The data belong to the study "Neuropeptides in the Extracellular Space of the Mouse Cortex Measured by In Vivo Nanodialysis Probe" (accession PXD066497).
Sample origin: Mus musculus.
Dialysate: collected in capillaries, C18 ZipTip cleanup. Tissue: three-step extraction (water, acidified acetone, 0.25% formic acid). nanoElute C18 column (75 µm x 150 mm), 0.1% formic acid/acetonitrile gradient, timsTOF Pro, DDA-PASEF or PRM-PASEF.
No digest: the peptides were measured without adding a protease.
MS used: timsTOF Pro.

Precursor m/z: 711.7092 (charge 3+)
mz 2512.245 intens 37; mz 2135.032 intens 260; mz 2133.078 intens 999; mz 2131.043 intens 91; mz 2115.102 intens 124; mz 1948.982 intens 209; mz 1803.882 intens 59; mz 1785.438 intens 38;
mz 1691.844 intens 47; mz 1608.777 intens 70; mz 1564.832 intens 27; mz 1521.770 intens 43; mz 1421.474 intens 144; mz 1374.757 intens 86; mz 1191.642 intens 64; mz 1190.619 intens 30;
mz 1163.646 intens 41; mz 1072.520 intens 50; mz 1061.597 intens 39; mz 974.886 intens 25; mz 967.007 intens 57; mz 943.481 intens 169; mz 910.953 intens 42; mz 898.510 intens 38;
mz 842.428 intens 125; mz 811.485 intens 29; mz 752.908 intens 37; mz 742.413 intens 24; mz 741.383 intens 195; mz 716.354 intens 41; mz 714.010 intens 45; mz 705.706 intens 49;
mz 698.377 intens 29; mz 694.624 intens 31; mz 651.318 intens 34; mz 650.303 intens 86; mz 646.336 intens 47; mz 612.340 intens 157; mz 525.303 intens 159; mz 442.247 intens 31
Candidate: AIKEAKGLSYETTESPRPVG, fairly high
Modified residues: none; Chemical formula: C93H153N25O32; Bond coverage: 10 of 19; Organism: Mus musculus; Precursor neutral mass: 2132.106 Da
Fragment ions: 525.303 y5 | 612.340 y6 | 646.336 b12(2+) | 705.706 prec-H2O(3+) | 741.383 y7 | 811.485 b8 | 842.428 y8 | 910.953 y17(2+) | 943.481 y9 | 1061.597 b10 | 1072.520 y10 | 1190.619 b11 | 1521.770 b14 | 1608.777 b15 | 1691.844 y16 | 1803.882 y17-NH3 | 1948.982 y18